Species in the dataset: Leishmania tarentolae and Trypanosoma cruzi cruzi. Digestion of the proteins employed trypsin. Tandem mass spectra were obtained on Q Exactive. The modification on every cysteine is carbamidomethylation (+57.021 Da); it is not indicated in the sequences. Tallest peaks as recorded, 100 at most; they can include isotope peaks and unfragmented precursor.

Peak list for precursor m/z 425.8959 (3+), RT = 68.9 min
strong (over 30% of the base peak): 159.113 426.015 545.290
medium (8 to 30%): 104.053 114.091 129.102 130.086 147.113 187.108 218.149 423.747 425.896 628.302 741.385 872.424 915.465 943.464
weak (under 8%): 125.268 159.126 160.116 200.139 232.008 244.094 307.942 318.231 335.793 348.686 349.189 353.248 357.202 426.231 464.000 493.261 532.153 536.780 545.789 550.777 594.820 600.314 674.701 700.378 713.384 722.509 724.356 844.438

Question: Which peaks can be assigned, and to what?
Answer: y1 +K = 147.113, y2 +A = 218.149, y3 +M = 349.189, y7^2 = 423.747, y9^2 +NE = 545.290, y10^2 +V = 594.820, b2 +SV = 187.108, y1-H2O = 129.102, y1-NH3 = 130.086, y2-H2O = 200.139, y9-NH3^2 = 536.780, a2 = 159.113, precursor^3 = 425.896, int NE = 244.094, immonium M = 104.053, a2 iso1 = 160.116, precursor^3 iso1 = 426.231, y9^2 iso1 = 545.789

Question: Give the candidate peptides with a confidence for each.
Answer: SVNEVREIMAK (confidence 99%)

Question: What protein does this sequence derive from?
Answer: Uncharacterized protein (C3747_31g243, A0A2V2X2M0, Trypanosoma cruzi), residues 301 to 311; the same sequence is also encoded elsewhere (other genes: 2).

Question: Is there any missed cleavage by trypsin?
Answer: 1 left uncut: after R6.

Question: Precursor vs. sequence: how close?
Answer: Calc. m/z 425.8957, error +0.5 ppm.

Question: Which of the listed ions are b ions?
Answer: b2.